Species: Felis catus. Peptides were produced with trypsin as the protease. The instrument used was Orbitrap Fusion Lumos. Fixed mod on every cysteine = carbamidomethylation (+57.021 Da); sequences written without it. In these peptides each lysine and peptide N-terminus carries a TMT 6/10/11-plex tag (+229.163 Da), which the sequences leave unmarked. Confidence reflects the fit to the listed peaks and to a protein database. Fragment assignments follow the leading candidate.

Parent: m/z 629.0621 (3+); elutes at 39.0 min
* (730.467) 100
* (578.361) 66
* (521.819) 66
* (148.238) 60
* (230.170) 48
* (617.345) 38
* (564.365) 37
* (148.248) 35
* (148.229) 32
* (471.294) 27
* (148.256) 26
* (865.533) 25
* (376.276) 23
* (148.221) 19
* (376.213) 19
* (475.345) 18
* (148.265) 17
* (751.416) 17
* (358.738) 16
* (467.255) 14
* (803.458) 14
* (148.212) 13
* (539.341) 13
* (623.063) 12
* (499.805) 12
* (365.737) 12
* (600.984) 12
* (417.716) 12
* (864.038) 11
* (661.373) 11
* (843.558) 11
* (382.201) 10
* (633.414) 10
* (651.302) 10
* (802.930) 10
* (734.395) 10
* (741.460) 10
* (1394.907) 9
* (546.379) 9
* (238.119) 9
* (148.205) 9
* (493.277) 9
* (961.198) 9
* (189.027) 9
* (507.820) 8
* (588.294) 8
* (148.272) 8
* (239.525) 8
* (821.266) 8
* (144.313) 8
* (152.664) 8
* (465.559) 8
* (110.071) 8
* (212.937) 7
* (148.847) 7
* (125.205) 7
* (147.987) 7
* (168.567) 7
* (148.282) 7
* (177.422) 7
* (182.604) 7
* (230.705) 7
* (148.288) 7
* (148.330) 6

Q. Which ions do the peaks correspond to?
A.
230.17	intact tag
358.74	b2^2+
365.74	y5^2+
376.28	y1
471.29	b4^2+
475.35	y2
521.82	b5^2+
546.38	y3
578.36	b6^2+
623.06	precursor-H2O^3+
633.41	y4
730.47	y5
843.56	y6

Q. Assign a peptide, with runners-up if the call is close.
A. EKPQTLPSAVK
Certainty: near certain